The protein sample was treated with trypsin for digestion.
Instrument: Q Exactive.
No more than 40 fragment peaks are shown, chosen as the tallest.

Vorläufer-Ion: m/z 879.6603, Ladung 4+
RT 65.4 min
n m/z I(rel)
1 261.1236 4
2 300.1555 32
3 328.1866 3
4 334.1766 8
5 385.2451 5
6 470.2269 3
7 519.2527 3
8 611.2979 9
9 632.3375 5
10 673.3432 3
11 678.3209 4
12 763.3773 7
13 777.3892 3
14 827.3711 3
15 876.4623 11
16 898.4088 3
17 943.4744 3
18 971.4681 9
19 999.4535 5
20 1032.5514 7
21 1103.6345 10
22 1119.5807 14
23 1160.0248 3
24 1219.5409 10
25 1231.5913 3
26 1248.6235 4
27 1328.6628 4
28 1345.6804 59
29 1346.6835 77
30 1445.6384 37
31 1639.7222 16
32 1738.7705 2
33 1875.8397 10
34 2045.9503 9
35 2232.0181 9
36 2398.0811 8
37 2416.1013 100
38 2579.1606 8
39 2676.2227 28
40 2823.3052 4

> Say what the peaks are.
y(4)	611.2979
y(6)	827.3711
y(7)	898.4088
y(8)	999.4535
y(10)	1219.5409
y(12)	1445.6384
y(14)	1639.7222
y(15)	1738.7705
y(16)	1875.8397
y(18)	2045.9503
y(20)	2232.0181
y(21)++	1160.0248
y(22)	2416.1013
y(23)	2579.1606
y(24)	2676.2227
y(25)	2823.3052
b(3)	334.1766
y(22)-H2O	2398.0811
int. PY	261.1236
int. VLD	328.1866

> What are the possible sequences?
AYVLDMFPYPSGEGLHVGHPEGYTATDIYC(cam)R
P(correct): 0.99
Likely also present: IDALPESGVLMLENTR [z=2] - b(3) 300.1555, y(4) 519.2527, y(5) 632.3375, y(6) 763.3773, y(7) 876.4623, y(9) 1032.5514, y(10) 1119.5807, y(11) 1248.6235, y(12) 1345.6804